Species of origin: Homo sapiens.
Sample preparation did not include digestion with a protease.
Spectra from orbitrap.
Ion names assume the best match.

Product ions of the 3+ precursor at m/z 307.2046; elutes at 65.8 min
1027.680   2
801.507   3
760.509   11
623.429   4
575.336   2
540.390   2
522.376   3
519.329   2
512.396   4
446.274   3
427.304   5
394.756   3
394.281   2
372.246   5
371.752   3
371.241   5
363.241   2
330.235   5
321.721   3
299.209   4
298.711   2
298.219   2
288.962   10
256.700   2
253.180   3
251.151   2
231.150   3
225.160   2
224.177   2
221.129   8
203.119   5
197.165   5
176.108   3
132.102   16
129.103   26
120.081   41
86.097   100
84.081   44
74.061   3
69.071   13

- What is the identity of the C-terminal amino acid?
  Leucine or isoleucine, written L/I.

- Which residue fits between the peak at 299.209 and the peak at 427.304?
  Subtraction gives 128.095, which matches the residue mass of lysine (K) (128.095).

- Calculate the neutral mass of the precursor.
  In daltons, 918.592, from (m/z − 1.00728) × 3.

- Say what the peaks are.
    132.102 y1
  299.209 b3
  427.304 b4
  540.390 b5
  394.756 b7(2+)
  224.177 b2-H2O
  225.160 b2-NH3
  522.376 b5-H2O
  623.429 b6-H2O
  512.396 a5
  74.061 imm T
  84.081 imm K-NH3
  86.097 imm L/I
  120.081 imm F

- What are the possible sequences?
  KLGKITFI
Certainty: high
Close rivals: -

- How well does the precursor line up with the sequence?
  Against the calculated m/z of 307.2040, the error is +1.9 ppm.

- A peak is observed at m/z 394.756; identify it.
  The peak at m/z 394.756 is assigned to b7(2+), which represents the first 7 residues (KLGKITF), charge 2+.

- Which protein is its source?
  Ubiquitin recognition factor in ER-associated degradation protein 1 (UFD1, Q92890), residues 264 to 271.

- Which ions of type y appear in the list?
  y1.